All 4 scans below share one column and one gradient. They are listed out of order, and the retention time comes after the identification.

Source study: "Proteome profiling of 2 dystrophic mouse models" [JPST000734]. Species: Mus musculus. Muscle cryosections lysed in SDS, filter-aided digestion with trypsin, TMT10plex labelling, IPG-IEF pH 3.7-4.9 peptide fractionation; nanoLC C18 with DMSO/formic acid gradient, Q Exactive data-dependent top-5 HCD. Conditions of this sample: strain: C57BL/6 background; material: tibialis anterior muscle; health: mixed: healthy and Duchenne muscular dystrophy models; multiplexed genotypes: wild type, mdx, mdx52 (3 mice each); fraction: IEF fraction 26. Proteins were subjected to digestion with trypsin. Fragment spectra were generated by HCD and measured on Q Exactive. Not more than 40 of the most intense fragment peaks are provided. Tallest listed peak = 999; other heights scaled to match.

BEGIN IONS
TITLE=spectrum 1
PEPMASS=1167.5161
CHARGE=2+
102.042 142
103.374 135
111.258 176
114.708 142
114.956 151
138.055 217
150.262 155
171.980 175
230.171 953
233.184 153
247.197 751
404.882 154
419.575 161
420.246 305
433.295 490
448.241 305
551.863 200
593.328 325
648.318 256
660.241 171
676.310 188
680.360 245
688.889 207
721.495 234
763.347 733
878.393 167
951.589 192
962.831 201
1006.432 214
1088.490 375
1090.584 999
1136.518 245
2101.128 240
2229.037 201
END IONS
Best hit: [TMT6plex]-W[Dioxidation]AEDNEVQNC[Carbamidomethyl]M[Oxidation]SC[Carbamidomethyl]GK[TMT6plex] (prob. 0.90)
Annotated peaks:
230.171: cleaved tag
420.246: a1+
433.295: y2+
448.241: b1+
593.328: y3+
648.318: b3+
680.360: y4+
763.347: b4+
1006.432: b6+
Retention time: 30.8 min

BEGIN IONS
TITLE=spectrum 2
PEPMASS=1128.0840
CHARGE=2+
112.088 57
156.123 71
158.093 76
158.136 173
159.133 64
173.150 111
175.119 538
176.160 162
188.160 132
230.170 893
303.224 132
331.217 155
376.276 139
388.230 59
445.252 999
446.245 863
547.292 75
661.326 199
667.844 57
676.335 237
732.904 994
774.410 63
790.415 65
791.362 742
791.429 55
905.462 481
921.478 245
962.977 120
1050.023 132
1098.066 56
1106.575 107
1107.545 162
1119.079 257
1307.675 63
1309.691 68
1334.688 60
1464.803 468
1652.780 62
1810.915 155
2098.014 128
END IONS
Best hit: [TMT6plex]-TDTEDK[TMT6plex]GEFLSEGGGVR (prob. 0.99)
Annotated peaks:
112.088: R-NH3 immonium
158.093: y1-NH3+
175.119: y1+
230.170: cleaved tag
303.224: a1+
331.217: b1+
388.230: y4+
445.252: y5+
446.245: b2+
547.292: b3+
661.326: y7+
667.844: b8++
676.335: b4+
732.904: y12++
774.410: y8+
790.415: y13++
791.362: b5+
905.462: y15++
921.478: y9+
962.977: b14++
1107.545: y11+
1119.079: p-H2O++
1334.688: b8+
1464.803: y12+
1810.915: b12+
Retention time: 36.9 min

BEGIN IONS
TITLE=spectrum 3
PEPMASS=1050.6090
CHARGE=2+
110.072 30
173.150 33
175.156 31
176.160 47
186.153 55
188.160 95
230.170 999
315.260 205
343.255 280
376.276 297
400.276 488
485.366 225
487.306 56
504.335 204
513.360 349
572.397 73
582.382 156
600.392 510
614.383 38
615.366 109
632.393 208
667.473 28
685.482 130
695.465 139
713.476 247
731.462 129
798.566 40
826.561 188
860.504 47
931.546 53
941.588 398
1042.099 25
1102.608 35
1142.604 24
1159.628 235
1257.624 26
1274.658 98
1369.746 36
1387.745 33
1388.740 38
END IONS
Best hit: [TMT6plex]-LGISILN[Deamidated]GGNAEVQQK[TMT6plex] (prob. 0.99)
Annotated peaks:
230.170: cleaved tag
315.260: a1+
343.255: b1+
376.276: y1+
400.276: b2+
485.366: a3+
487.306: y2-NH3+
504.335: y2+
513.360: b3+
572.397: a4+
582.382: b4-H2O+
600.392: b4+
614.383: y3-H2O+
615.366: y3-NH3+
632.393: y3+
685.482: a5+
695.465: b5-H2O+
713.476: b5+
731.462: y4+
798.566: a6+
826.561: b6+
860.504: y5+
931.546: y6+
941.588: b7+
1042.099: p-NH3++
1102.608: y8+
1142.604: y9-NH3+
1159.628: y9+
1257.624: y10-NH3+
1274.658: y10+
1369.746: b12+
1387.745: y11+
1388.740: y11+ M+1
Retention time: 54.2 min

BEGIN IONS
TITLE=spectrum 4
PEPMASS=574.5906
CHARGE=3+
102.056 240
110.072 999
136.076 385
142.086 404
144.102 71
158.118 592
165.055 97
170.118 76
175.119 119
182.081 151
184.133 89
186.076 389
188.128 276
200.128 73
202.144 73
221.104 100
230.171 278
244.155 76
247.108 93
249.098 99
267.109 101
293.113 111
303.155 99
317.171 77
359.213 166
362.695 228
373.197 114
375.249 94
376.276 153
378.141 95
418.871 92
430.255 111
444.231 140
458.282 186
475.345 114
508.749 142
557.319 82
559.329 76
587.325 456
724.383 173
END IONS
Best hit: [TMT6plex]-EVEHYEEHEEY (prob. 0.99)
Annotated peaks:
102.056: E immonium
110.072: H immonium
136.076: Y immonium
182.081: y1+
230.171: cleaved tag
249.098: int. EH-H2O
267.109: int. EH
293.113: y2-H2O+
359.213: b1+
362.695: b4++
444.231: b5++
458.282: b2+
508.749: b6++
559.329: a3+
587.325: b3+
724.383: b4+
Retention time: 23.6 min